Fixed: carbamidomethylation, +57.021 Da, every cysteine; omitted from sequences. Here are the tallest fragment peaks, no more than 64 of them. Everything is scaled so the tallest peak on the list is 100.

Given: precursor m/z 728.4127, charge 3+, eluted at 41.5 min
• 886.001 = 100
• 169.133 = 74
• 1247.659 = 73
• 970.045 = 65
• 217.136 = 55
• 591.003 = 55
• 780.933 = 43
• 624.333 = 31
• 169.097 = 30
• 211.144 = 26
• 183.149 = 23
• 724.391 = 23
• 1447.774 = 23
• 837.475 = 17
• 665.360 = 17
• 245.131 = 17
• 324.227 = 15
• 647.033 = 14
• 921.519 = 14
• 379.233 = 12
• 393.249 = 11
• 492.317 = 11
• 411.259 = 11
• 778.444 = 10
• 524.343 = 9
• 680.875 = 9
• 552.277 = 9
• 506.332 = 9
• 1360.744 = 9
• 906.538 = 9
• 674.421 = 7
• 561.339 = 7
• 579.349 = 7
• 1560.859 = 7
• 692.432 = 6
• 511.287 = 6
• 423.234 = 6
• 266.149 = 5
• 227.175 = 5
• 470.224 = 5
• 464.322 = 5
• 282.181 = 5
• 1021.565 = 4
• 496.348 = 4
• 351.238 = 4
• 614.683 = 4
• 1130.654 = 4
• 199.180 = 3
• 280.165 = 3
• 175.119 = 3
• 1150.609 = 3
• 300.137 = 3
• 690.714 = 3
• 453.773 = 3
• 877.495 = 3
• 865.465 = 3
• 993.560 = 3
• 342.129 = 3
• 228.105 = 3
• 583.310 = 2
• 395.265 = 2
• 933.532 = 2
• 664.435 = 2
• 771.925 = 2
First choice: LMPAPLLSLPEDKILETFR
Match confidence: almost certain, 99%
Other contenders: none close
Elemental formula: C101H167N23O28S
Explained intensity: 79%
Backbone bonds with an ion: 17 of 18
Organism: Homo sapiens
Order not shown by the fragments: T17-F18
Fragment assignments:
• 886.001 = 100 y15^2
• 169.133 = 74 unassigned
• 1247.659 = 73 y10
• 970.045 = 65 y17^2
• 217.136 = 55 a2
• 591.003 = 55 unassigned
• 780.933 = 43 y13^2
• 624.333 = 31 y10^2
• 169.097 = 30 int(PA)
• 211.144 = 26 int(PL)
• 183.149 = 23 int(PL-CO)
• 724.391 = 23 y12^2
• 1447.774 = 23 y12
• 837.475 = 17 y14^2
• 665.360 = 17 y5
• 245.131 = 17 b2
• 324.227 = 15 int(PLL)
• 647.033 = 14 y17^3
• 921.519 = 14 y16^2
• 379.233 = 12 int(PAPL)
• 393.249 = 11 unassigned
• 492.317 = 11 int(PAPLL)
• 411.259 = 11 int(PLLS)
• 778.444 = 10 y6
• 524.343 = 9 int(PLLSL)
• 680.875 = 9 y11^2
• 552.277 = 9 y4
• 506.332 = 9 unassigned
• 1360.744 = 9 y11
• 906.538 = 9 y7
• 674.421 = 7 unassigned
• 561.339 = 7 unassigned
• 579.349 = 7 int(PAPLLS)
• 1560.859 = 7 y13
• 692.432 = 6 unassigned
• 511.287 = 6 y8^2
• 423.234 = 6 y3
• 266.149 = 5 int(PAP)
• 227.175 = 5 int(LL)
• 470.224 = 5 int(PEDK)
• 464.322 = 5 unassigned
• 282.181 = 5 int(APL)
• 1021.565 = 4 y8
• 496.348 = 4 unassigned
• 351.238 = 4 unassigned
• 614.683 = 4 y16^3
• 1130.654 = 4 unassigned
• 199.180 = 3 int(LL-CO)
• 280.165 = 3 unassigned
• 175.119 = 3 y1
• 1150.609 = 3 y9
• 300.137 = 3 int(MPA)
• 690.714 = 3 y18^3
• 453.773 = 3 y7^2
• 877.495 = 3 y15-NH3^2
• 865.465 = 3 unassigned
• 993.560 = 3 unassigned
• 342.129 = 3 int(PED)
• 228.105 = 3 unassigned
• 583.310 = 2 int(PEDKI)
• 395.265 = 2 int(APLL)
• 933.532 = 2 unassigned
• 664.435 = 2 unassigned
• 771.925 = 2 y13-H2O^2

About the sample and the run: Organism(s): Homo sapiens. The sample: strain: HEK293T; material: cells. The protease used was trypsin. Ions fragmented via HCD.